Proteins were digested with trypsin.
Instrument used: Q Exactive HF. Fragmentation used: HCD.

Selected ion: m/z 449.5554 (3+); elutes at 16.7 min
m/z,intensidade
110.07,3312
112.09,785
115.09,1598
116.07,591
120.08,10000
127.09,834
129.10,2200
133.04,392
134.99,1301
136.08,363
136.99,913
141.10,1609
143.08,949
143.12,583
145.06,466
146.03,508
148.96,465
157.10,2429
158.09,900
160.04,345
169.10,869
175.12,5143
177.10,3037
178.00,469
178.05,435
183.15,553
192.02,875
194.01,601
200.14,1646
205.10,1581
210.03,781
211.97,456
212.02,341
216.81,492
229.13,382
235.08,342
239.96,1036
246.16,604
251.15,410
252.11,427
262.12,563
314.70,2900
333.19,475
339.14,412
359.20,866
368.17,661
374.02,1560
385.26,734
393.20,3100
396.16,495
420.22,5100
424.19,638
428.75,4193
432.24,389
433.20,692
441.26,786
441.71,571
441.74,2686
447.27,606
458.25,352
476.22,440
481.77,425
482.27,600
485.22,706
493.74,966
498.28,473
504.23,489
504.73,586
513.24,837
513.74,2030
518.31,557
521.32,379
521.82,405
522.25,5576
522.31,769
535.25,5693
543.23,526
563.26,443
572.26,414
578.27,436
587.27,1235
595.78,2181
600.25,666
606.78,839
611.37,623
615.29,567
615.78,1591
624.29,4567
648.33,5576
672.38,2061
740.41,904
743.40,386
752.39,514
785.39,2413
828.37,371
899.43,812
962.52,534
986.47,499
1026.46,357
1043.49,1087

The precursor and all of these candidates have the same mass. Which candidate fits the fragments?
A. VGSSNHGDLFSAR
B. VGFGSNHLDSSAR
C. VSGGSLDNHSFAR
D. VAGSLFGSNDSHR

Answer B: VGFGSNHLDSSAR. The b and y ions that match come to 6 for A, 16 for B, 3 for C and 2 for D.

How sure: confident
Marked peaks:
m/z 110.07: imm. H
m/z 112.09: imm. R-NH3
m/z 120.08: imm. F
m/z 129.10: a2
m/z 145.06: int GS
m/z 157.10: b2
m/z 158.09: y1-NH3
m/z 175.12: y1
m/z 177.10: int GF-CO
m/z 205.10: int GF
m/z 229.13: y2-NH3
m/z 246.16: y2
m/z 251.15: int HL
m/z 252.11: int NH
m/z 262.12: int GFG
m/z 333.19: y3
m/z 339.14: int SNH
m/z 393.20: y7 2+
m/z 396.16: int GSNH
m/z 420.22: y4
m/z 441.71: y8-NH3 2+
m/z 485.22: y9-NH3 2+
m/z 493.74: y9 2+
m/z 513.24: y10-H2O 2+
m/z 513.74: y10-NH3 2+
m/z 522.25: y10 2+
m/z 535.25: y5
m/z 587.27: y11-NH3 2+
m/z 595.78: y11 2+
m/z 615.29: y12-H2O 2+
m/z 615.78: y12-NH3 2+
m/z 624.29: y12 2+
m/z 648.33: y6
m/z 785.39: y7
m/z 899.43: y8
m/z 986.47: y9
m/z 1026.46: y10-NH3
m/z 1043.49: y10